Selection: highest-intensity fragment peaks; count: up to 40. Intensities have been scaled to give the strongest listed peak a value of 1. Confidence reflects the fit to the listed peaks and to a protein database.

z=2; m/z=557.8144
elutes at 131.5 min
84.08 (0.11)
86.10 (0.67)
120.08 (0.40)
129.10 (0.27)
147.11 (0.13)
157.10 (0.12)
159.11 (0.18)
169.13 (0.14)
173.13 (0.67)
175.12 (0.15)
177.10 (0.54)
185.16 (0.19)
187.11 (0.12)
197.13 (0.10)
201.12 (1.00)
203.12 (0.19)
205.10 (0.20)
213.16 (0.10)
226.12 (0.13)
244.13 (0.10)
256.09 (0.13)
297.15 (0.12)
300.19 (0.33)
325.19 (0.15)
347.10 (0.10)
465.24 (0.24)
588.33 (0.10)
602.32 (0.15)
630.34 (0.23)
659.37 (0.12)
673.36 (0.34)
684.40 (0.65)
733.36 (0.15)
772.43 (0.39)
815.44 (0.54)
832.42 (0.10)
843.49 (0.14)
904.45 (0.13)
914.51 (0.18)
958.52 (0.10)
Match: SLVMGAPAQLK - 90%
Mods: none
Mass error: -6.6 ppm
Share of listed intensity explained: 51%
Neutral mass: 1113.614 Da
Residues the ladder does not order: S1-L2, G5-L10
Peak assignments:
84.08 (0.11) Imm-K-NH3
86.10 (0.67) Imm-L/I
120.08 (0.40) unknown
129.10 (0.27) y1-H2O
147.11 (0.13) y1
157.10 (0.12) unknown
159.11 (0.18) unknown
169.13 (0.14) unknown
173.13 (0.67) a2
175.12 (0.15) unknown
177.10 (0.54) unknown
185.16 (0.19) int. LV-CO
187.11 (0.12) unknown
197.13 (0.10) unknown
201.12 (1.00) b2
203.12 (0.19) unknown
205.10 (0.20) unknown
213.16 (0.10) int. LV
226.12 (0.13) int. GAP
244.13 (0.10) unknown
256.09 (0.13) unknown
297.15 (0.12) int. PAQ
300.19 (0.33) b3
325.19 (0.15) unknown
347.10 (0.10) unknown
465.24 (0.24) unknown
588.33 (0.10) unknown
602.32 (0.15) unknown
630.34 (0.23) unknown
659.37 (0.12) unknown
673.36 (0.34) unknown
684.40 (0.65) y7
733.36 (0.15) unknown
772.43 (0.39) unknown
815.44 (0.54) y8
832.42 (0.10) unknown
843.49 (0.14) unknown
904.45 (0.13) unknown
914.51 (0.18) y9
958.52 (0.10) unknown

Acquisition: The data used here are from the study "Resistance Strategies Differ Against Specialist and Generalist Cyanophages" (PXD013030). Conditions of this sample: organism: Synechococcus; treatment: cyanophage infection. Cleavage enzyme: trypsin. Recorded with HCD fragmentation (instrument: Q Exactive).